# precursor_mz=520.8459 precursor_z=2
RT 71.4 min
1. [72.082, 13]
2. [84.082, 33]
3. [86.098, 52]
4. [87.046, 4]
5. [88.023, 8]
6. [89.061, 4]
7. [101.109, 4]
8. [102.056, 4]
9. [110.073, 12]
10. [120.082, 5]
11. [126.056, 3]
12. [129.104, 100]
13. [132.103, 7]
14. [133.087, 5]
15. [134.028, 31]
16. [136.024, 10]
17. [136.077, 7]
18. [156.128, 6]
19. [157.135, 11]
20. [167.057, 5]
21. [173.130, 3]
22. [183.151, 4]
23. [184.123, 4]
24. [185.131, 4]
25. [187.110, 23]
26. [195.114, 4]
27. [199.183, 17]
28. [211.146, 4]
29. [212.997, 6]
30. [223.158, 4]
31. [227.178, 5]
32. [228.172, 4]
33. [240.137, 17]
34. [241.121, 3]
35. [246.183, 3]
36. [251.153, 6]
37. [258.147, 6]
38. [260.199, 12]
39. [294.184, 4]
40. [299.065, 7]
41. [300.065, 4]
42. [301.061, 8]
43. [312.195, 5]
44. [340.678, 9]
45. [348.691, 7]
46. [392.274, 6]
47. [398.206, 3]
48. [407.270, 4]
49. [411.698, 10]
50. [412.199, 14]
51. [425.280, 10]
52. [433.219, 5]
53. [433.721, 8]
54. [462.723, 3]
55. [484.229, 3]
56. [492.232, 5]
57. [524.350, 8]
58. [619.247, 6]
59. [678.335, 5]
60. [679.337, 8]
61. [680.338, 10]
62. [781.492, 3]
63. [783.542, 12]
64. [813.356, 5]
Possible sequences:
- KEPLTIVKL (highly likely, 90%)
Mods: none | Calculated mass: 1039.6641 Da | Mass error: +12.6 ppm | Cleavages seen: 3 of 8 | Taxon: Homo sapiens | Measured neutral mass: 1039.677 Da
Peak identities:
72.082 → imm. V
84.082 → imm. K-NH3
86.098 → imm. L/I
101.109 → a1
102.056 → imm. E
132.103 → y1
240.137 → b2-H2O
241.121 → b2-NH3
258.147 → b2
260.199 → y2
294.184 → PLT-H2O internal
312.195 → PLT internal
392.274 → y7++
425.280 → PLTI internal
524.350 → PLTIV internal
781.492 → b7
783.542 → y7

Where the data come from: The sample was prepared from Homo sapiens. Experimental condition: strain: HAP1; material: cultured cells; extract: HLA class I immunopeptides (W6/32 immunoprecipitation). A protease was not used on the sample before the peptides were measured. MS instrument: Q Exactive HF | fragmentation: HCD.